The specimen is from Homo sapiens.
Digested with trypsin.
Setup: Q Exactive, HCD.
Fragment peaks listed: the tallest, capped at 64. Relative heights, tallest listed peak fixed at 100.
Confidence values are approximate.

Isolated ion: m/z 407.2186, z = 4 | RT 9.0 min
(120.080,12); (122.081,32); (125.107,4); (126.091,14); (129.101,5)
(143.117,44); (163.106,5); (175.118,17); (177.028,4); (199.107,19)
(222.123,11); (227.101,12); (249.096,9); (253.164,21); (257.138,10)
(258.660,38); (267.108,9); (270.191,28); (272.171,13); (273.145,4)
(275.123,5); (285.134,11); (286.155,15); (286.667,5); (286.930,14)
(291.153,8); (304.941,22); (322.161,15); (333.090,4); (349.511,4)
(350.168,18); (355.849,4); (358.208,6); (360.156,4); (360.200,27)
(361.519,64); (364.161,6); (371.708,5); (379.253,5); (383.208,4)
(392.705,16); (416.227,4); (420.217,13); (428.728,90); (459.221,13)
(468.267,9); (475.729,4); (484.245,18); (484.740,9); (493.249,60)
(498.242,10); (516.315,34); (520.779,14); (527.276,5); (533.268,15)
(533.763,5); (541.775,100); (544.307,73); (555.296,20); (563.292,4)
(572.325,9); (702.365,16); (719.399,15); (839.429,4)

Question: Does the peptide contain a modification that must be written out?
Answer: Modifications to report: none.

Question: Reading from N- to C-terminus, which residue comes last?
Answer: Arginine, i.e. R.

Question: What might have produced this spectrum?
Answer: IRHHPEHFSGRPR 99%

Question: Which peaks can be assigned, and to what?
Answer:
120.080 F immonium
175.118 y1
199.107 PE-CO internal
227.101 PE internal
249.096 EH-H2O internal
253.164 b2-NH3
257.138 HF-CO internal
267.108 EH internal
270.191 b2
272.171 y2
275.123 HH internal
285.134 HF internal
286.155 y7^3+
286.667 y5^2+
360.200 y6^2+
361.519 y9^3+
364.161 HPE internal
379.253 a3
420.217 y7-NH3^2+
428.728 y7^2+
468.267 y4-NH3
484.245 y8-H2O^2+
484.740 y8-NH3^2+
493.249 y8^2+
516.315 a4
527.276 b4-NH3
541.775 y9^2+
544.307 b4
555.296 y5-NH3
572.325 y5
702.365 y6-NH3
839.429 y7-NH3